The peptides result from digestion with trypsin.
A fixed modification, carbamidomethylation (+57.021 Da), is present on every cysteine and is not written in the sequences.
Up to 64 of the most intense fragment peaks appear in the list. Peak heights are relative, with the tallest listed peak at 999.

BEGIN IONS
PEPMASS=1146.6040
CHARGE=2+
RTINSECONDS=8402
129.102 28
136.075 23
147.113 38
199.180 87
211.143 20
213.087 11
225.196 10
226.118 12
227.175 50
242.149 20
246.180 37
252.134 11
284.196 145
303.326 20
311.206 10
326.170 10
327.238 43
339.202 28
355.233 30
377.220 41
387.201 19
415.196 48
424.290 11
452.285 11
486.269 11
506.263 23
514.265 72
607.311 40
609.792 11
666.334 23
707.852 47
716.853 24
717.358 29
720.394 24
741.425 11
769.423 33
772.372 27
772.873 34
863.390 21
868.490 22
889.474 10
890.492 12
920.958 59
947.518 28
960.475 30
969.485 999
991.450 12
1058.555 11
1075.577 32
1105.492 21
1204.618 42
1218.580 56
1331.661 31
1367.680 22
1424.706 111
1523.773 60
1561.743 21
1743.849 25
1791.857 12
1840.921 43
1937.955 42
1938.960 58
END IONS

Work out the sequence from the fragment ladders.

The 2+ precursor at m/z 1146.6040 corresponds to a neutral mass of 2291.193 Da.

The y series is read from the C-terminus and starts from water plus a proton (19.018):
y1 147.113: +128.095 = K
y2 246.180: +99.067 = V
y3 377.220: +131.040 = M
y4 506.263: +129.043 = E
y5 607.311: +101.048 = T
y6 720.394: +113.083 = L/I
y8 890.492: +170.098 = possibly A + V, or G + L/I (order not shown)
y9 947.518: +57.026 = G
y10 1075.577: +128.059 = Q
y11 1204.618: +129.041 = E
y12 1367.680: +163.062 = Y
y13 1424.706: +57.026 = G
y14 1523.773: +99.067 = V
y16 1743.849: +220.076 = possibly G + Y (order not shown)
y17 1840.921: +97.072 = P
y18 1937.955: +97.034 = P
Whole peptide (MH+) minus the last y ion: 354.25 = residues not identified by this step

From the N-terminus, the b series, with one proton (1.007) as its origin:
b2 227.175: +226.168 = perhaps L/I + L/I
b3 284.196: +57.021 = G
b4 355.233: +71.037 = A
b5 452.285: +97.052 = P
b? 769.423: +317.138 = possibly M + W (order not shown)
b? 868.490: +99.067 = V

That gives (226.168 Da)GAPP(220.076 Da)VGYEQG(170.098 Da)LTEMVK; these steps do not settle the rest. Read L as L or I.

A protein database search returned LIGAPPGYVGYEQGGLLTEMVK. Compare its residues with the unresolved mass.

226.168: LI, 226.168 by calculation
220.076: GY, 220.085 by calculation
170.098: GL, 170.106 by calculation
Calculated mass 2291.187 Da; observed 2291.193 Da.

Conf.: 99%
Annotated peaks: 969.49 -> y18 2+, 284.20 -> b3, 1424.71 -> y13, 199.18 -> a2, 514.27 -> PPGYV internal, 1523.77 -> y14, 920.96 -> y17 2+, 1938.96 -> y18 isotope, 227.18 -> b2, 415.20 -> PPGY internal, 327.24 -> a4, 1840.92 -> y17, 1204.62 -> y11, 1937.96 -> y18, 377.22 -> y3, 607.31 -> y5, 147.11 -> y1, 246.18 -> y2, 769.42 -> b8, 1075.58 -> y10, 355.23 -> b4, 960.48 -> y18-H2O 2+, 339.20 -> IGAP internal, 947.52 -> y9, 129.10 -> y1-H2O, 1743.85 -> y16, 720.39 -> y6, 136.08 -> immonium Y, 506.26 -> y4, 868.49 -> b9, 1367.68 -> y12, 242.15 -> IGA internal, 226.12 -> GAP internal, 890.49 -> y8, 424.29 -> a5, 452.29 -> b5, 252.13 -> PPG internal, 741.43 -> a8, 1058.56 -> y10-NH3